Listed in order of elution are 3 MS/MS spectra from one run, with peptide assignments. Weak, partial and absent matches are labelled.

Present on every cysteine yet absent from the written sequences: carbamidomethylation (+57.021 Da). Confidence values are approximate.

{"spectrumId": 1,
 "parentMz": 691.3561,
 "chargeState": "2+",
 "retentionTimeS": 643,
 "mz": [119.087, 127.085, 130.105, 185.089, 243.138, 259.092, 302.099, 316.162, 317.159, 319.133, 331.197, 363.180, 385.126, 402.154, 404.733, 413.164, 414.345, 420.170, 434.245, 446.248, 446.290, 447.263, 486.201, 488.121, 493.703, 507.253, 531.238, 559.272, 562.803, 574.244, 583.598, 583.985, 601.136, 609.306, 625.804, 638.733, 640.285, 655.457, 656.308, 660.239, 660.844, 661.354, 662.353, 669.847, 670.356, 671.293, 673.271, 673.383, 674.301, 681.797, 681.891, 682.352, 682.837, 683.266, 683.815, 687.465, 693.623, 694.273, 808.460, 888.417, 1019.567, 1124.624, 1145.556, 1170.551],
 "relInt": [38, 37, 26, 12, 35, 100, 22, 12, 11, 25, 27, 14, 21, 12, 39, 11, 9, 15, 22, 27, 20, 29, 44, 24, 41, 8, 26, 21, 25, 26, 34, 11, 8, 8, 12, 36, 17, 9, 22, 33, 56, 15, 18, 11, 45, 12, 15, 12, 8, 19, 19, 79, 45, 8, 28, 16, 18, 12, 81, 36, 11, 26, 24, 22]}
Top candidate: unknown

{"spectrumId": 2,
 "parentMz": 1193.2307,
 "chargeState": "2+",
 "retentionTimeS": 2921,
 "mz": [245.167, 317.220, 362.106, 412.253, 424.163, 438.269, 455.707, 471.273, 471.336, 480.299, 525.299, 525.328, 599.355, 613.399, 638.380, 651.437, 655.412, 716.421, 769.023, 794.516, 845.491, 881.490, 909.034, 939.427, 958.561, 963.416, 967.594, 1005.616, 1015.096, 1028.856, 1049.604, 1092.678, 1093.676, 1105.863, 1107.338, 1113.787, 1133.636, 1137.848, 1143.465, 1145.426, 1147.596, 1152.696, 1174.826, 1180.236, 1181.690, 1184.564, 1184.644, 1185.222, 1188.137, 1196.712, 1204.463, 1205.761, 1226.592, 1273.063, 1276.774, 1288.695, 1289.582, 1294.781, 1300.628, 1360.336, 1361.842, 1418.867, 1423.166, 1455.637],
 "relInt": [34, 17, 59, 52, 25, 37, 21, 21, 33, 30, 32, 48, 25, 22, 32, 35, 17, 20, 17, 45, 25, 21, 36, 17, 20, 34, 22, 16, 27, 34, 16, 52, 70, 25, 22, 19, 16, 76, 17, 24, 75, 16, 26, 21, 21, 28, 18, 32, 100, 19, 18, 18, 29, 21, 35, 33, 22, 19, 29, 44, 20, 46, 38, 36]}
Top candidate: LLGK(+43.01)VTIAQGGVLPNIQAVLLPK (confidence 0.40)
Marked peaks:
ion	m/z
y10	1092.678
y11	1205.761
y13	1361.842
y14	1418.867
b6	655.412
b9	967.594
b18^2+	909.034
b19^2+	958.561
b20^2+	1015.096
b4-NH3	438.269
b6-NH3	638.380
b13-NH3	1276.774
y10 isotope	1093.676

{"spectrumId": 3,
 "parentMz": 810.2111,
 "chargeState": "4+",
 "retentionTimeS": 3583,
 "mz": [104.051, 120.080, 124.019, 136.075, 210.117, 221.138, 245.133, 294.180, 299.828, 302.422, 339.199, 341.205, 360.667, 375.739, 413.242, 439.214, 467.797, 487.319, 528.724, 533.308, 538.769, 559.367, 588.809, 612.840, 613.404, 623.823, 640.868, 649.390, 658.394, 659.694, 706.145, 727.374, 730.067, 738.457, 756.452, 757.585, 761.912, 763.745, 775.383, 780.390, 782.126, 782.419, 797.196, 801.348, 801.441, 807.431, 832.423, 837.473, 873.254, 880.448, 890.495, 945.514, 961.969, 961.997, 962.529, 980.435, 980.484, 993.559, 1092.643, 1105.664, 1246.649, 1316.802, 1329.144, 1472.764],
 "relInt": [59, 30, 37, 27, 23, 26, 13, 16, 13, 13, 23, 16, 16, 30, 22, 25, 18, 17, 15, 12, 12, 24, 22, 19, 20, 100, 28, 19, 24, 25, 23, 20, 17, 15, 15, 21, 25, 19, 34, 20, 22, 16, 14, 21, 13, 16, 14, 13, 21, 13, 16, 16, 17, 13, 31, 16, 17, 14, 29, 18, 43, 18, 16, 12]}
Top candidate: no confident match

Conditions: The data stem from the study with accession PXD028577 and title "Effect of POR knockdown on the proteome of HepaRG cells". The sample under study is from Homo sapiens. Proteomic effects of CRISPR/Cas9-mediated POR knockdown in the human hepatic cell line HepaRG were studied. Two independent POR knockdown lines were compared with a vector control line using label-free LC-MS/MS, with three biological replicates each. Experimental condition: strain: HepaRG; material: differentiated HepaRG cells. Proteolysis was carried out with trypsin. Instrument: 6550 iFunnel Q-TOF LC/MS.